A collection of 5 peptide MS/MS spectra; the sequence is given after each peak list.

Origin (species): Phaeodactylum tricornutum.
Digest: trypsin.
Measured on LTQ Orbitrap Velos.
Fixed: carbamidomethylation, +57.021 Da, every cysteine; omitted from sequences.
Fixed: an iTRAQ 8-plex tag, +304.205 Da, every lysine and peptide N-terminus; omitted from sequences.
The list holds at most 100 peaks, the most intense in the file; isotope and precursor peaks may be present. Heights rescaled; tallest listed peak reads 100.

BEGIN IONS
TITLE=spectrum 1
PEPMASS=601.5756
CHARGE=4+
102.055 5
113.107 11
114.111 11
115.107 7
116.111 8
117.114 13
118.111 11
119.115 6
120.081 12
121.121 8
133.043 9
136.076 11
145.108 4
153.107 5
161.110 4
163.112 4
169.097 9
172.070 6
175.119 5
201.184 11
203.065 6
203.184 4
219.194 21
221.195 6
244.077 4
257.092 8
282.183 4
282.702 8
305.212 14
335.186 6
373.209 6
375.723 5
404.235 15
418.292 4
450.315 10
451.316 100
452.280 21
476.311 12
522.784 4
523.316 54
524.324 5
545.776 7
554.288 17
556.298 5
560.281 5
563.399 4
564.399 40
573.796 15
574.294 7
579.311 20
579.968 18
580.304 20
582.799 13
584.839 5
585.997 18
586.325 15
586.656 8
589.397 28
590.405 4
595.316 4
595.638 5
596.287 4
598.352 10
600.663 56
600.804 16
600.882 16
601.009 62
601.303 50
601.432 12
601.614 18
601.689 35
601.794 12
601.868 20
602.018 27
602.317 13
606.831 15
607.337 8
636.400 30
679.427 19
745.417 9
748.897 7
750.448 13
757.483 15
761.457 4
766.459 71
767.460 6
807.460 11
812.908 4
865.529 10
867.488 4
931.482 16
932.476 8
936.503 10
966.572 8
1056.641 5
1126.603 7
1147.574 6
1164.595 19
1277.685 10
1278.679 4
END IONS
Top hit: FAINGENGGICTVSDLK
Posterior probability: 0.99
Calculated monoisotopic mass: 2402.2725 Da; Error: +0.3 ppm; Explained intensity: 40%; Stretches of unproven order: N7-G9
Peak identities:
m/z 451.32: y1 +K
m/z 564.40: y2 +L
m/z 282.70: y2(2+)
m/z 679.43: y3 +D
m/z 766.46: y4 +S
m/z 865.53: y5 +V
m/z 966.57: y6 +T
m/z 1126.60: y7 +C
m/z 452.28: b1 +F
m/z 523.32: b2 +A
m/z 636.40: b3 +I
m/z 750.45: b4 +N
m/z 807.46: b5 +G
m/z 936.50: b6 +E
m/z 1164.60: b9 +NGG
m/z 1277.69: b10 +I
m/z 1147.57: b9-NH3
m/z 172.07: int. NG
m/z 203.07: int. SD
m/z 102.06: immonium E
m/z 133.04: immonium C(cam)
m/z 305.21: intact tag
m/z 113.11: tag reporter
m/z 114.11: tag reporter
m/z 115.11: tag reporter
m/z 116.11: tag reporter
m/z 117.11: tag reporter
m/z 118.11: tag reporter
m/z 119.12: tag reporter
m/z 121.12: tag reporter
m/z 524.32: b2 M+1
m/z 767.46: y4 M+1
m/z 1278.68: b10 M+1

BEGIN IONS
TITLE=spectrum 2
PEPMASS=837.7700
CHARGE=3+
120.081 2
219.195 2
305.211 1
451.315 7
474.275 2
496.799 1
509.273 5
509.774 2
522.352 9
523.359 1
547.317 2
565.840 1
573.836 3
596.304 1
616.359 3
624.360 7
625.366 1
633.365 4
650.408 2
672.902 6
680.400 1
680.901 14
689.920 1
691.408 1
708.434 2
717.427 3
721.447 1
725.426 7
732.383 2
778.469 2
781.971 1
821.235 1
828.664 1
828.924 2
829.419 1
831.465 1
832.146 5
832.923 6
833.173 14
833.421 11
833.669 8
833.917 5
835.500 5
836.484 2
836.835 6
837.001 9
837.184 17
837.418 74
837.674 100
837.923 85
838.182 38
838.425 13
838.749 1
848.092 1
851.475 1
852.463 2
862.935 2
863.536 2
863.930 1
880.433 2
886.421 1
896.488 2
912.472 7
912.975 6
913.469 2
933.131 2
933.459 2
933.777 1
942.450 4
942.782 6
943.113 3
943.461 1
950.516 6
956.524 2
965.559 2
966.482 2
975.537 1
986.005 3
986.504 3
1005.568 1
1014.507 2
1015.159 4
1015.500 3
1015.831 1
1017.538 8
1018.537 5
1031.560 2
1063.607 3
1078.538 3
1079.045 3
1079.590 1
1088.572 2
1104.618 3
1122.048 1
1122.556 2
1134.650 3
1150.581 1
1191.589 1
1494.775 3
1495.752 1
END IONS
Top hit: EFVATIVDDEAPEEIINFR
Posterior probability: 0.90
Calculated monoisotopic mass: 2510.2847 Da; Error: +1.4 ppm; Explained intensity: 5%; Stretches of unproven order: E1-V3, A4-T5, V7-E10, P12-R19
Peak identities:
m/z 1017.54: y8
m/z 509.27: y8(2+)
m/z 1088.57: y9 +A
m/z 680.40: b3 +EFV
m/z 852.46: b5 +AT
m/z 965.56: b6 +I
m/z 1494.78: b11
m/z 305.21: intact tag
m/z 509.77: y8(2+) M+1
m/z 1018.54: y8 M+1

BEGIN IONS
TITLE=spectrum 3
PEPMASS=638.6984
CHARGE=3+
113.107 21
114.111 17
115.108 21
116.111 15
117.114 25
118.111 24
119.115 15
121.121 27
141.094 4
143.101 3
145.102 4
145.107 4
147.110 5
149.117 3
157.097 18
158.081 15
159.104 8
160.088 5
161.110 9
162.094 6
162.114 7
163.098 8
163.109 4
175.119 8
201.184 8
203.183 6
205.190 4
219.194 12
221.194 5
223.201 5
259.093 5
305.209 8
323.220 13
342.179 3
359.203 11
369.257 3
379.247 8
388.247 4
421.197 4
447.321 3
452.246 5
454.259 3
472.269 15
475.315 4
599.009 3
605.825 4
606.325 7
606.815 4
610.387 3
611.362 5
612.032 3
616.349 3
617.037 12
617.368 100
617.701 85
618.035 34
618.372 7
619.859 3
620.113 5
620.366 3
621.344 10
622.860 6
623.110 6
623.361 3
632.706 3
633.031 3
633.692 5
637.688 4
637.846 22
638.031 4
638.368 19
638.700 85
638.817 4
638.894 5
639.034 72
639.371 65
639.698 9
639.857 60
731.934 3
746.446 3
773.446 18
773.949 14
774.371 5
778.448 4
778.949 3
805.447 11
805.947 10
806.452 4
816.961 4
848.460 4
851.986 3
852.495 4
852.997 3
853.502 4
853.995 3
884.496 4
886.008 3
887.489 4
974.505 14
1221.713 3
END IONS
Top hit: M[Oxidation]IQTSLKEPSR
Posterior probability: 0.90
Calculated monoisotopic mass: 1913.0866 Da; Error: -6.9 ppm; Explained intensity: 55%; Stretches of unproven order: I2-Q3, T4-E8, P9-S10
Peak identities:
m/z 175.12: y1 +R
m/z 359.20: y3 +PS
m/z 1221.71: y8
m/z 611.36: y8(2+)
m/z 731.93: y10(2+) +IQ
m/z 452.25: b1 +M[Oxidation]
m/z 778.45: b8(2+)
m/z 342.18: y3-NH3
m/z 617.37: p-CH4SO(3+)
m/z 632.71: p-H2O(3+)
m/z 633.03: p-NH3(3+)
m/z 638.70: p(3+)
m/z 113.11: tag reporter
m/z 114.11: tag reporter
m/z 115.11: tag reporter
m/z 116.11: tag reporter
m/z 117.11: tag reporter
m/z 118.11: tag reporter
m/z 119.12: tag reporter
m/z 121.12: tag reporter
m/z 617.70: p-CH4SO(3+) M+1
m/z 618.04: p-CH4SO(3+) M+2
m/z 618.37: p-CH4SO(3+) M+3
m/z 639.03: p(3+) M+1
m/z 639.37: p(3+) M+2
m/z 778.95: b8(2+) M+1

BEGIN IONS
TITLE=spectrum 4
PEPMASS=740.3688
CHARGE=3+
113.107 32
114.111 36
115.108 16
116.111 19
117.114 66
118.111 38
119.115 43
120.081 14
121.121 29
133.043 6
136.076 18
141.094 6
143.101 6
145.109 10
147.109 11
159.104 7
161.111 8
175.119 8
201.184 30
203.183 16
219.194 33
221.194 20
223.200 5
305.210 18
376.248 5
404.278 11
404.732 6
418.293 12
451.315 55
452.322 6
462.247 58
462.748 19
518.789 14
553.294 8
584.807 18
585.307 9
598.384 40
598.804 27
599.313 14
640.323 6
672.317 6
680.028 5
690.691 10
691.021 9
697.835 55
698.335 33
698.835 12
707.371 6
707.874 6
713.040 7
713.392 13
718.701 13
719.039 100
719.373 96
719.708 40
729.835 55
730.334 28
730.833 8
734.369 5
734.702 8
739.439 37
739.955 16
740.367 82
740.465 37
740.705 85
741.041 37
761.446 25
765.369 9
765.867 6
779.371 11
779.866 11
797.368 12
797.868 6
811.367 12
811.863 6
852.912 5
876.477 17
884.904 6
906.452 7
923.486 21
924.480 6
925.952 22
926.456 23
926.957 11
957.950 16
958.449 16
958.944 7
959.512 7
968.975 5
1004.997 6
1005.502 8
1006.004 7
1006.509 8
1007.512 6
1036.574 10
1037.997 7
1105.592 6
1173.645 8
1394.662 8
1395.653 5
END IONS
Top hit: ARFEDLCM[Oxidation]DYFK
Posterior probability: 0.99
Calculated monoisotopic mass: 2218.1012 Da; Error: -7.5 ppm; Explained intensity: 52%; Stretches of unproven order: R2-E4
Peak identities:
m/z 451.32: y1 +K
m/z 598.38: y2 +F
m/z 761.45: y3 +Y
m/z 876.48: y4 +D
m/z 376.25: b1 +A
m/z 404.73: b4(2+) +RFE
m/z 923.49: b5 +D
m/z 462.25: b5(2+)
m/z 1036.57: b6 +L
m/z 518.79: b6(2+)
m/z 598.80: b7(2+) +C
m/z 672.32: b8(2+) +M[Oxidation]
m/z 729.84: b9(2+) +D
m/z 811.37: b10(2+) +Y
m/z 884.90: b11(2+) +F
m/z 959.51: y5-CH4SO
m/z 906.45: b5-NH3
m/z 1394.66: b9-CH4SO
m/z 719.04: p-CH4SO(3+)
m/z 734.37: p-H2O(3+)
m/z 734.70: p-NH3(3+)
m/z 133.04: immonium C(cam)
m/z 136.08: immonium Y
m/z 305.21: intact tag
m/z 113.11: tag reporter
m/z 114.11: tag reporter
m/z 115.11: tag reporter
m/z 116.11: tag reporter
m/z 117.11: tag reporter
m/z 118.11: tag reporter
m/z 119.12: tag reporter
m/z 121.12: tag reporter
m/z 452.32: y1 M+1
m/z 462.75: b5(2+) M+1
m/z 719.37: p-CH4SO(3+) M+1
m/z 719.71: p-CH4SO(3+) M+2
m/z 730.33: b9(2+) M+1
m/z 730.83: b9(2+) M+2
m/z 811.86: b10(2+) M+1

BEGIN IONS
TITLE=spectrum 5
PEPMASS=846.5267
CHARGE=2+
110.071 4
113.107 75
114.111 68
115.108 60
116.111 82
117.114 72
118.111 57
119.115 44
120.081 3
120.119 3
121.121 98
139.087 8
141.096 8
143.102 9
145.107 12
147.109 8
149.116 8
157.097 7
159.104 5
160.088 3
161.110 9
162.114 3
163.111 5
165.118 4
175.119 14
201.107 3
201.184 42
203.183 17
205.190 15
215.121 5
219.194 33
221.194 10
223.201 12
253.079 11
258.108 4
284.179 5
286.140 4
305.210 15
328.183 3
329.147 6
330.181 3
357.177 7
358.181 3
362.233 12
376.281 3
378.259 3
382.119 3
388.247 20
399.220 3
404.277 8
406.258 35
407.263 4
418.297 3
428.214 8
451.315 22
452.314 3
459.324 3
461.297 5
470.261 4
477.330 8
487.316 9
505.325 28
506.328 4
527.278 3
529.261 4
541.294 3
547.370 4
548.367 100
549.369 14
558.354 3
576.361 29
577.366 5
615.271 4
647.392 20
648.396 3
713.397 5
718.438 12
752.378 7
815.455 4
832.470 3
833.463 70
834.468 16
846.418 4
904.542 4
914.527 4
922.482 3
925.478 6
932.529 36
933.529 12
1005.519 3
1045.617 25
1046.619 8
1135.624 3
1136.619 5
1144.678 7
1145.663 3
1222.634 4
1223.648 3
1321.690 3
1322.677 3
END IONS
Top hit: TVAAADVLVPK
Posterior probability: 0.99
Calculated monoisotopic mass: 1691.0443 Da; Error: -3.2 ppm; Explained intensity: 72%; Stretches of unproven order: none
Peak identities:
m/z 451.32: y1 +K
m/z 548.37: y2 +P
m/z 406.26: b1 +T
m/z 505.33: b2 +V
m/z 576.36: b3 +A
m/z 647.39: b4 +A
m/z 718.44: b5 +A
m/z 833.46: b6 +D
m/z 932.53: b7 +V
m/z 1045.62: b8 +L
m/z 1144.68: b9 +V
m/z 487.32: b2-H2O
m/z 558.35: b3-H2O
m/z 815.46: b6-H2O
m/z 914.53: b7-H2O
m/z 378.26: a1
m/z 477.33: a2
m/z 258.11: int. AAD
m/z 286.14: int. ADV
m/z 328.18: int. DVL
m/z 357.18: int. AADV
m/z 399.22: int. ADVL
m/z 305.21: intact tag
m/z 113.11: tag reporter
m/z 114.11: tag reporter
m/z 115.11: tag reporter
m/z 116.11: tag reporter
m/z 117.11: tag reporter
m/z 118.11: tag reporter
m/z 119.12: tag reporter
m/z 120.12: tag reporter
m/z 121.12: tag reporter
m/z 358.18: int. AADV M+1
m/z 407.26: b1 M+1
m/z 452.31: y1 M+1
m/z 506.33: b2 M+1
m/z 549.37: y2 M+1
m/z 577.37: b3 M+1
m/z 648.40: b4 M+1
m/z 834.47: b6 M+1
m/z 933.53: b7 M+1
m/z 1046.62: b8 M+1